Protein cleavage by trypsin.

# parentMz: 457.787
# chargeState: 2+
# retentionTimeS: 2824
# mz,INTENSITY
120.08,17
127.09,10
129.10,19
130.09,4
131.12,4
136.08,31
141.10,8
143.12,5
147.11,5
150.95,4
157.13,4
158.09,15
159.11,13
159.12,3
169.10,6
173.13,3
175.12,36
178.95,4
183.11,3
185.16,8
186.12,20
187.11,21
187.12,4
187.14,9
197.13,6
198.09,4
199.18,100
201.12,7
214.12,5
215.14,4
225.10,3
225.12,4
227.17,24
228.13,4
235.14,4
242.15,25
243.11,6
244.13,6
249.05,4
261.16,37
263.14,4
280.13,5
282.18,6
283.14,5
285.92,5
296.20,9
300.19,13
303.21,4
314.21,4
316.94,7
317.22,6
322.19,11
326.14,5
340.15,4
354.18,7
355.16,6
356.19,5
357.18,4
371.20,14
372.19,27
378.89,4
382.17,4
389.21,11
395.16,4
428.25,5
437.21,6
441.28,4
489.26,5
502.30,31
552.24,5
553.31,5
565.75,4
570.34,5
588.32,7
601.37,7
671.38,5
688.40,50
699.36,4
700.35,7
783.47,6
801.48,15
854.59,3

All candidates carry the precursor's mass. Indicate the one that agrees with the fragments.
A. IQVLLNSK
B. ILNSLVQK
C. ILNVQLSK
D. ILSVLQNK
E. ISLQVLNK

D, that is, ILSVLQNK.

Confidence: 0.99
What each peak is: y1 at 147.11; y2 at 261.16; y3 at 389.21; y4 at 502.30; y5 at 601.37; y6 at 688.40; y7 at 801.48; b2 at 227.17; b3 at 314.21; y1-H2O at 129.10; y1-NH3 at 130.09; y2-NH3 at 244.13; y3-H2O at 371.20; y3-NH3 at 372.19; y6-NH3 at 671.38; y7-H2O at 783.47; b3-H2O at 296.20; a2 at 199.18; int. SV-CO at 159.11; int. SV-H2O at 169.10; int. LS-CO at 173.13; int. LS-H2O at 183.11; int. SV at 187.11; int. LS at 201.12; int. LQ at 242.15; int. QN at 243.11; int. LSV-H2O at 282.18; int. LSV at 300.19; int. LQN at 356.19; int. SVLQ at 428.25